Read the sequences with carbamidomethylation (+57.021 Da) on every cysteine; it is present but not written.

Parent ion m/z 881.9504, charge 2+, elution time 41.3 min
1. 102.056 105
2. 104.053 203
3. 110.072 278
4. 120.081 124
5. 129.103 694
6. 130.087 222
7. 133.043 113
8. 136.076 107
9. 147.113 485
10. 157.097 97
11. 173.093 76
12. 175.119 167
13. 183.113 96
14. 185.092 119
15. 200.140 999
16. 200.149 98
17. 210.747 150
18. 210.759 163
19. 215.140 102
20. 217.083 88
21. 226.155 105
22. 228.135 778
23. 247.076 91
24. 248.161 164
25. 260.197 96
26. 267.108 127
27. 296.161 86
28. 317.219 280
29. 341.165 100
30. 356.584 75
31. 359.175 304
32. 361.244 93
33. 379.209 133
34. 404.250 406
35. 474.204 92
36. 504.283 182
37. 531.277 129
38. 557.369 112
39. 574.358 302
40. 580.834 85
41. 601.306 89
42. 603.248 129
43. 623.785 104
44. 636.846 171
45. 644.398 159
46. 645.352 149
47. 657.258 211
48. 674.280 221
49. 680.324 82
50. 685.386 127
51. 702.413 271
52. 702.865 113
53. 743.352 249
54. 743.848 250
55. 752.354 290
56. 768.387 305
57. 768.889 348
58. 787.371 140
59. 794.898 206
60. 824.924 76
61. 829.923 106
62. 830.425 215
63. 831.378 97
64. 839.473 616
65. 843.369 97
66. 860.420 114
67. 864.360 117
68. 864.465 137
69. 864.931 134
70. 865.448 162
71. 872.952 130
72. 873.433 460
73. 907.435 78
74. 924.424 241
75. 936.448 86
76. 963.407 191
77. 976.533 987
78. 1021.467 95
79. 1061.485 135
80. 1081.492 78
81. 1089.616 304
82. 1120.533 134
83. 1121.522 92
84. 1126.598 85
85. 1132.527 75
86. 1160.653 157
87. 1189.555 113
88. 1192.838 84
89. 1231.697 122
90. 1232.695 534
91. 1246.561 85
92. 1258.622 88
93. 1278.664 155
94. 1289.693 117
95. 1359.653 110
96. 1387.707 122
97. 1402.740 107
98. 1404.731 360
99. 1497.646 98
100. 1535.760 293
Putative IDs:
#1 NLMDEAIHHQGISGIK	almost certain
Chemical formula: C75H123N23O24S
Calculated monoisotopic mass: 1761.8832 Da
Error: +1.7 ppm
Explained intensity: 67%
Backbone bonds with an ion: 15 of 15
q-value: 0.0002
Order not shown by the fragments: none
Fragment ions:
200.14,a2
976.53,y9
228.14,b2
129.10,y1-H2O
839.47,y8
147.11,y1
873.43,p-NH3++
404.25,y4
1404.73,y13
768.89,y14++ isotope
768.39,y14++
359.18,b3
1089.62,y10
574.36,y6
1535.76,y14
752.35,b14++
317.22,y3
110.07,immonium H
702.41,y7
743.85,b14-NH3++
743.35,b14-H2O++
924.42,b8
130.09,y1-NH3
674.28,b6
657.26,b6-NH3
104.05,immonium M
636.85,y12-NH3++
1160.65,y11
645.35,y12++
787.37,b7
1061.49,b9
872.95,p-H2O++
603.25,b5
685.39,y7-NH3
1387.71,y13-NH3
1289.69,y12
702.87,y13++
1189.56,b10
1359.65,b12
102.06,immonium E
623.79,b11++
341.17,b3-H2O
260.20,y2
474.20,b4
247.08,MD internal
580.83,y11++
1246.56,b11
680.32,b12++
824.92,y15++

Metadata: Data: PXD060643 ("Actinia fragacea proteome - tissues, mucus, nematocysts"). The sample was prepared from Actinia fragacea. The sample: extract: SDT buffer protein extract, trypsin digest. Digested with trypsin. Instrument used: Q Exactive HF. Fragmentation used: HCD.